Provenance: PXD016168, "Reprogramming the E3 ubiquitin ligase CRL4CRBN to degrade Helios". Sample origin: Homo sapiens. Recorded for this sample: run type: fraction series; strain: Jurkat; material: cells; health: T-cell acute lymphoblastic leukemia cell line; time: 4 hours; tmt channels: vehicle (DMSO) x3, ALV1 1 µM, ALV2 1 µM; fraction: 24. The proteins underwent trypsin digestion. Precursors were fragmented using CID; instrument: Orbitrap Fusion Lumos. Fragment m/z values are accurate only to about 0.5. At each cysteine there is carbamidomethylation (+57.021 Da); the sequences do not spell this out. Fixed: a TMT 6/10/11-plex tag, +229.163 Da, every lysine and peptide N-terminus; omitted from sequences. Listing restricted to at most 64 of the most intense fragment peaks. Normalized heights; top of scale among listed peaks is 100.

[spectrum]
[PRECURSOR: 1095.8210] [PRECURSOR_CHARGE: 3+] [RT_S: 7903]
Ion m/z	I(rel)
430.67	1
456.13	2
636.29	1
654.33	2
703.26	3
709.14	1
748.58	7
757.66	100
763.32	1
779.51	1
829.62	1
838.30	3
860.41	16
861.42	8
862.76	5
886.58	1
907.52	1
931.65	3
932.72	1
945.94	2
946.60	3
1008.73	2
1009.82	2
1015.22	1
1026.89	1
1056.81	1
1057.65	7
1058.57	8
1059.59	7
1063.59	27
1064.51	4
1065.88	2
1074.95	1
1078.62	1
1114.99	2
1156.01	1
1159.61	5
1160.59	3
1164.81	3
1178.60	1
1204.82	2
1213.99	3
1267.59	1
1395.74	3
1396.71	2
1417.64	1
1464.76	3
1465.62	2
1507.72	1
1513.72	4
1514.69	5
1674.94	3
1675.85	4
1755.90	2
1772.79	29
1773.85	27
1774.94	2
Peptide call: YSLADQTSGDQS[+79.9663]PLPPCTPTPPCAEMR
ID confidence: 90%
Chemical formula: C132[13C]4H215N35[15N]O50PS3 | Calculated monoisotopic mass: 3284.4392 Da | Precursor error: +0.6 ppm | Share of listed intensity explained: 77% | Species: Homo sapiens
Annotation: 757.66 = y13++, 1772.79 = b14, 1773.85 = b14 isotope, 1063.59 = prec-H3PO4+++, 860.41 = y7, 1058.57 = y9, 861.42 = y7 isotope, 748.58 = y13-H2O++, 862.76 = y15++, 1159.61 = y10, 1513.72 = y13, 1675.85 = b14-H3PO4 isotope, 1674.94 = b14-H3PO4, 1160.59 = y10 isotope, 1395.74 = b11, 1464.76 = b12-H3PO4, 1164.81 = b20-H3PO4++, 1396.71 = b11 isotope, 1465.62 = b12-H3PO4 isotope, 907.52 = b6, 779.51 = b5